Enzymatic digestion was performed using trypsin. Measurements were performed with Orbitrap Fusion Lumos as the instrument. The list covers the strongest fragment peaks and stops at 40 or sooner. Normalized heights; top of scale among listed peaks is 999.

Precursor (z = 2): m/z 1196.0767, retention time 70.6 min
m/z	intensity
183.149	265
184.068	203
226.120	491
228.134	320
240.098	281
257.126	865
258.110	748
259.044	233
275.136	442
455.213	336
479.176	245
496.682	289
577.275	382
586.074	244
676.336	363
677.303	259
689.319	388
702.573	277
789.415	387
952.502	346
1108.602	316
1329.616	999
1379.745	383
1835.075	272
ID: SRGFEVLYM(ox)TEPIDEYAVQQ
ID confidence: good
PTMs: oxidation on M9; Molecular formula: C106H159N25O36S; Theoretical neutral mass: 2390.1100 Da; Intensity explained: 59%; Cleavages seen: 6 of 19; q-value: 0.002
Fragment assignments:
183.149	265	unassigned
184.068	203	unassigned
226.120	491	unassigned
228.134	320	unassigned
240.098	281	unassigned
257.126	865	y2-H2O
258.110	748	y2-NH3
259.044	233	unassigned
275.136	442	y2
455.213	336	internal EPID
479.176	245	internal DEYA
496.682	289	unassigned
577.275	382	b5
586.074	244	unassigned
676.336	363	b6
677.303	259	unassigned
689.319	388	internal PIDEYA
702.573	277	unassigned
789.415	387	b7
952.502	346	b8
1108.602	316	unassigned
1329.616	999	b11
1379.745	383	unassigned
1835.075	272	unassigned